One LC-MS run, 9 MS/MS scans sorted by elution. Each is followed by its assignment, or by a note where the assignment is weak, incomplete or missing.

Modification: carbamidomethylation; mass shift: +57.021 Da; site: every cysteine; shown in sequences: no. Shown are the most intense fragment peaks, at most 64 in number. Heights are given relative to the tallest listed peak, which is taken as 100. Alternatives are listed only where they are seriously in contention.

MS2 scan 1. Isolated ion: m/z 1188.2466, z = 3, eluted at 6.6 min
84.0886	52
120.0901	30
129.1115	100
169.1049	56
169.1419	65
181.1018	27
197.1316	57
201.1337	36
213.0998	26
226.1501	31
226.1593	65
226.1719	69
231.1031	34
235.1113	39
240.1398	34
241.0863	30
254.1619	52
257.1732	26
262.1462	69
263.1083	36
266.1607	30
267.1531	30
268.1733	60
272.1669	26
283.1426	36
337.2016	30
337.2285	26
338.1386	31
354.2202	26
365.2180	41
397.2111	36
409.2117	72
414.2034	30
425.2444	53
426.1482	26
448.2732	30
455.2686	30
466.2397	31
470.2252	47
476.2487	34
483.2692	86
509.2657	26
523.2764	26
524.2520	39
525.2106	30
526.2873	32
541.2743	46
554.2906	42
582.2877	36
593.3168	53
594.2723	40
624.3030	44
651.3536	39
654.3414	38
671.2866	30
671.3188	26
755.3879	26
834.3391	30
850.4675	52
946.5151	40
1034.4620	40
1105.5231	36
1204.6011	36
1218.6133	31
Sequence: EEPKQEPAPVVEEKPAVESGTIIASIYFDFDK 90%
Annotation:
262.1462 y2
409.2117 y3
524.2520 y4
671.3188 y5
834.3391 y6
1034.4620 y8
1218.6133 y10
1105.5231 b10
1204.6011 b11
241.0863 b2-H2O
338.1386 b3-H2O
466.2397 b4-H2O
594.2723 b5-H2O
231.1031 a2
272.1669 internal GTI
354.2202 internal PKQ
365.2180 internal PAPV
397.2111 internal PAVE
425.2444 internal PVVE
554.2906 internal PVVEE
651.3536 internal PKQEPA

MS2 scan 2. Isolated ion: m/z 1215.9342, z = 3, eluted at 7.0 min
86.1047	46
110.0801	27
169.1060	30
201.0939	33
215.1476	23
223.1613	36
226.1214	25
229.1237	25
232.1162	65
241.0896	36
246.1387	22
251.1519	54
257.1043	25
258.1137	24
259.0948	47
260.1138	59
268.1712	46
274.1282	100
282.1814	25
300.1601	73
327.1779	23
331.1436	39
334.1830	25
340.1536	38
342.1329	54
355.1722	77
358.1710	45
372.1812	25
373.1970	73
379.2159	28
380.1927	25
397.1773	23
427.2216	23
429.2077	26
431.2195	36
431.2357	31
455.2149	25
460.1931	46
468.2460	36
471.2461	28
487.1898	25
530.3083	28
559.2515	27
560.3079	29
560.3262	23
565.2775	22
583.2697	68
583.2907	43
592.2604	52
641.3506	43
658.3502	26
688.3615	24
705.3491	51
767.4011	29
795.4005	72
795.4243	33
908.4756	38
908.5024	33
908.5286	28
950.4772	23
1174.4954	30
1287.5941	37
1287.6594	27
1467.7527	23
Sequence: ICVAEVEEIVPAGELDPDEIHLPGIYVQHIYK 60%
Annotation:
560.3262 y4
688.3615 y5
950.4772 y7
1467.7527 y12
274.1282 b2
373.1970 b3
355.1722 b3-H2O

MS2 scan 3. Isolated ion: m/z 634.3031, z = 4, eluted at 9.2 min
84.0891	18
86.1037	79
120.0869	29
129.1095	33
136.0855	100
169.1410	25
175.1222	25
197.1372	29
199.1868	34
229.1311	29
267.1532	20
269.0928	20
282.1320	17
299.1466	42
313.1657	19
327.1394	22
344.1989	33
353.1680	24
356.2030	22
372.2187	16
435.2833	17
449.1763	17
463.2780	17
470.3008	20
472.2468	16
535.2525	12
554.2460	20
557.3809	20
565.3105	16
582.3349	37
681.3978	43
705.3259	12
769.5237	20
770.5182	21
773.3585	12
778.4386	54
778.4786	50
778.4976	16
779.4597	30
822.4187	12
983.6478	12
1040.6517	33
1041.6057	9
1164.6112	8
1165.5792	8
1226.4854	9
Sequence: YYTEEGNWDLVGNNTPVFFIR 90%
Annotation:
175.1222 y1
435.2833 y3
582.3349 y4
681.3978 y5
778.4786 y6
1164.6112 y10
327.1394 b2
565.3105 y4-NH3
299.1466 a2
344.1989 internal PVF

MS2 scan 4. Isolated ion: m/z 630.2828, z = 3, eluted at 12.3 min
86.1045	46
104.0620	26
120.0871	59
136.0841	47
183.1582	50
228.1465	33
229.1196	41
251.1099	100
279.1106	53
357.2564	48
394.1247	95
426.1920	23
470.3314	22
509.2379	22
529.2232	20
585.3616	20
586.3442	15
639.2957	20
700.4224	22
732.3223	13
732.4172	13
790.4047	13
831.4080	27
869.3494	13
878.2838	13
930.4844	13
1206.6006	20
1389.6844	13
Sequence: DYDYILDCMDDLPIK 90%
Annotation:
357.2564 y3
470.3314 y4
585.3616 y5
831.4080 y7
394.1247 b3
251.1099 a2

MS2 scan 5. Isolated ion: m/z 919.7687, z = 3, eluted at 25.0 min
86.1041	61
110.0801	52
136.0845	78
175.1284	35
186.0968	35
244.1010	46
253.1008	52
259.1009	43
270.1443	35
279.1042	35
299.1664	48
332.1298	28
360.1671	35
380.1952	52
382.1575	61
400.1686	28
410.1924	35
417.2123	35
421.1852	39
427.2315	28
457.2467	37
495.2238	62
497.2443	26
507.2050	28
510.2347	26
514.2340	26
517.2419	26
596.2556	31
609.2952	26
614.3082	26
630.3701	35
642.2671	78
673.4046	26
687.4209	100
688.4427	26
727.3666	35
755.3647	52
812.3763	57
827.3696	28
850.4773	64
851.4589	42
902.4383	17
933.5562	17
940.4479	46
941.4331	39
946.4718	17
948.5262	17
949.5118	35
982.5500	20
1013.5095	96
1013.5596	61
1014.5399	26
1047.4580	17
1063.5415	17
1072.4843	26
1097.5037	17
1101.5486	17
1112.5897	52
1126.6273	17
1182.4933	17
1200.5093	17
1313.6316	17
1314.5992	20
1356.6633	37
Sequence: HSNAWKEEFLEMLENATLESHNK 60%
Annotation:
614.3082 y5
727.3666 y6
1013.5095 y9
410.1924 b4
596.2556 b5
1072.4843 b18^2
1063.5415 b18-H2O^2
Another precursor seems to contribute: IEHDFIGQMEISDEVYYGIQTLR (3+), giving b3 380.1952, b4 495.2238, y6 687.4209, b6 755.3647, y7 850.4773, b8 940.4479, b11 1313.6316

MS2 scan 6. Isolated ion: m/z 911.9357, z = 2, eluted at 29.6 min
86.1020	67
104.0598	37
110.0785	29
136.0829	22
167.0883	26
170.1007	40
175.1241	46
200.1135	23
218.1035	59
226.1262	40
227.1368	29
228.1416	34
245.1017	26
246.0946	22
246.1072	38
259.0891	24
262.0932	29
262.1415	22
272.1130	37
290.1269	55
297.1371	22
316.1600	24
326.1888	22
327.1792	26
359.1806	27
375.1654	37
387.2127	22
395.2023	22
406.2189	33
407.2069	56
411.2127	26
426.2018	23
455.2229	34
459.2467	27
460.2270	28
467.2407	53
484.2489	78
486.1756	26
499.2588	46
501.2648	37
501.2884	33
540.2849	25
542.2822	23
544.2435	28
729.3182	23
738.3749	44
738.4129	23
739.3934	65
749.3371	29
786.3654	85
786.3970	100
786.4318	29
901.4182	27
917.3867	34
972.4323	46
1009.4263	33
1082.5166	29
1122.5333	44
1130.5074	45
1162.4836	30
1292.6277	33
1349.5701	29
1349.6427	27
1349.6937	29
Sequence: SAMALGGLLMEGIGDTMR 90%
Annotation:
175.1241 y1
407.2069 y3
749.3371 y7
1009.4263 y9
1122.5333 y10
1292.6277 y12
1349.6427 y13
290.1269 b3
272.1130 b3-H2O

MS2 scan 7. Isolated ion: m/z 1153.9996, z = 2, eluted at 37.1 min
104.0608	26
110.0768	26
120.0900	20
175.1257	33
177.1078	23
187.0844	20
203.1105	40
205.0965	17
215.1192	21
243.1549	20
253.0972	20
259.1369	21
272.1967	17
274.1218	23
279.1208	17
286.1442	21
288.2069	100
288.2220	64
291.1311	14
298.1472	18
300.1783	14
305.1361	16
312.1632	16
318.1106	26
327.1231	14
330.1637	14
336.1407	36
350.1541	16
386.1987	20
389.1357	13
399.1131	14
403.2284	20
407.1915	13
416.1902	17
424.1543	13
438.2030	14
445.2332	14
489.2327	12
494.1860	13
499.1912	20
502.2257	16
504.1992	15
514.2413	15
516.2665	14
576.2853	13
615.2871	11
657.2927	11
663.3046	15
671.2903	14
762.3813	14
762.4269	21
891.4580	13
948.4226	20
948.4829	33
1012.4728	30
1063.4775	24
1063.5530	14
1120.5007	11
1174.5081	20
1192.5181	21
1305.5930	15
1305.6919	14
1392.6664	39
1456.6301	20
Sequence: GFMADVTESLEDGEYLM[Oxidation]DIR 90%
Annotation:
175.1257 y1
288.2069 y2
403.2284 y3
1012.4728 y8
1456.6301 y12
205.0965 b2
336.1407 b3
386.1987 y3-NH3
891.4580 y7-CH4SO
948.4829 y8-CH4SO
1392.6664 y12-CH4SO
187.0844 b2-H2O
504.1992 b5-H2O
177.1078 a2
286.1442 internal ADV
318.1106 internal MAD
330.1637 internal VTE
350.1541 internal FMA
489.2327 internal LM[Oxidation]DI

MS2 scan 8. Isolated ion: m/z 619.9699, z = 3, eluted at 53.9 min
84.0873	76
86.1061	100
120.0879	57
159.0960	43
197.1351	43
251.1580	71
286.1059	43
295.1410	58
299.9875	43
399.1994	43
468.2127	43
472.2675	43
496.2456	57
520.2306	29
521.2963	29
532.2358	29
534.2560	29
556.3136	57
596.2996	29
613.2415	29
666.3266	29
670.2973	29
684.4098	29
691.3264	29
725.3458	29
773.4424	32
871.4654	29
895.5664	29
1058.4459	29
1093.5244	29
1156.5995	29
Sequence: NLTNLMLNMM[Oxidation]AVFDSK 55%; or NLTNLMLNM[Oxidation]MAVFDSK 30%
Annotation (best match):
496.2456 y4
666.3266 y6
1058.4459 y9
556.3136 b5
670.2973 b6-NH3

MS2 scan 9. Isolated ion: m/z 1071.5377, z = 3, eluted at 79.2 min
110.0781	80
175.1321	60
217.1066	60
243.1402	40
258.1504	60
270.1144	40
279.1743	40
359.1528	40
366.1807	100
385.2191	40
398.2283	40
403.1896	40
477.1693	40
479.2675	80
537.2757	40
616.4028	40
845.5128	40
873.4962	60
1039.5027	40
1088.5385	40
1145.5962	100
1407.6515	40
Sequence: HLDIPIAISDATSLTEAGYVGEDVENILTR 60%
Annotation:
616.4028 y5
1088.5385 y9
1145.5962 y10
366.1807 b3
479.2675 b4
258.1504 y2-H2O

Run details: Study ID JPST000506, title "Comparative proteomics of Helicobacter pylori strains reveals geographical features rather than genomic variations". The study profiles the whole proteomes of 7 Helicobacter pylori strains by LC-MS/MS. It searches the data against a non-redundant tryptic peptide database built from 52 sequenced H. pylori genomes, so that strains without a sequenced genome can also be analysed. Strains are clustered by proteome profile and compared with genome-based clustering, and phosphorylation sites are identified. Bacterial cell lysates digested with trypsin, with phosphopeptide analysis; LC-MS/MS on Q Exactive and TripleTOF 5600 instruments. Conditions of this sample: organism: Helicobacter pylori. Protease: trypsin.